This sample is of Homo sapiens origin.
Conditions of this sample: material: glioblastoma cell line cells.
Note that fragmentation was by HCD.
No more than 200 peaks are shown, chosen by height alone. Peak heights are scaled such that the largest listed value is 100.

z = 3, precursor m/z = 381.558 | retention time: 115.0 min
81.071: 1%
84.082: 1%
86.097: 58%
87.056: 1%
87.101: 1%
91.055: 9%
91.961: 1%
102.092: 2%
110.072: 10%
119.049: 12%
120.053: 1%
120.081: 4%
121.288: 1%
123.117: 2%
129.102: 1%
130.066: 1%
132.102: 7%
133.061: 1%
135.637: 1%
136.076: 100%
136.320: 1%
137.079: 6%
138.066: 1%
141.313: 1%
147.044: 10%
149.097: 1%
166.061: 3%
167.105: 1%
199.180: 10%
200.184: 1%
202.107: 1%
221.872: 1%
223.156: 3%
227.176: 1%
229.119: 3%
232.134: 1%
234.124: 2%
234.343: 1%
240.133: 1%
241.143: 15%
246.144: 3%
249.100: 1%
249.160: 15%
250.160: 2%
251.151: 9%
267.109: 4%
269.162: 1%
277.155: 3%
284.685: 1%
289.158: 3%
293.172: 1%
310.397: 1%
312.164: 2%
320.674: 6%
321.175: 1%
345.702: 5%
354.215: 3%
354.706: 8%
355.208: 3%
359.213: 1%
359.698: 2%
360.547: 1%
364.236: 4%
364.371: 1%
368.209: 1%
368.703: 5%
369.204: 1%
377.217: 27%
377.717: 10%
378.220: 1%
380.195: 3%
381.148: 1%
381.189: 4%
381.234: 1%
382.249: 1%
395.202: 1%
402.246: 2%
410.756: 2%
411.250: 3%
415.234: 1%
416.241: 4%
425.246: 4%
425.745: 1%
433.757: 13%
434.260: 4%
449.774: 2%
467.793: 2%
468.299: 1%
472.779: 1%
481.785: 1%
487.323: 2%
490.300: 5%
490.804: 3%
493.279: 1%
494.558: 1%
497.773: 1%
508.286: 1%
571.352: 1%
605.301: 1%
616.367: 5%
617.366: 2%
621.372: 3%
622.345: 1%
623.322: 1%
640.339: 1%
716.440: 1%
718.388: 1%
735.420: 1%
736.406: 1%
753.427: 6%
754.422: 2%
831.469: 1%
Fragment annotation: 136.076 imm Y | 86.097 imm L/I | 377.217 y6^2 | 249.160 a2 | 433.757 y7^2 | 110.072 imm H | 377.717 y6^2+i | 199.180 internal-LL-28 | 251.151 internal-LH | 132.102 y1 | 137.079 imm Y+i | 753.427 y6 | 490.300 y8^2 | 368.703 y6-17^2 | 616.367 y5 | 425.246 y7-17^2 | 267.109 internal-HE | 364.236 internal-LLH | 434.260 y7^2+i | 277.155 b2 | 490.804 y8^2+i | 223.156 internal-LH-28 | 380.195 internal-LHE | 246.144 y2 | 229.119 y2-17 | 487.323 y4 | 617.366 y5+i | 227.176 internal-LL | 481.785 y8-17^2 | 508.286 internal-LHEK | 87.101 imm L/I+i | 369.204 y6-17^2+i | 736.406 y6-17 | 395.202 internal-HEK | 493.279 internal-LLHE | 425.745 y7-17^2+i | 368.209 y6-18^2 | 735.420 y6-18 | 378.220 y6^2+2i | 249.100 internal-HE-18 | 200.184 internal-LL-28+i | 84.082 imm K-17 | 497.773 b8-17^2 | 87.056 imm N
Interpretation: YLLHEKLNL - 0.90
PTMs: none; Molecular formula: C54H87N13O14; Monoisotopic mass: 1141.6495 Da; Explained intensity: 69%; Backbone bonds with an ion: 7 of 8; Precursor neutral mass: 1141.652 Da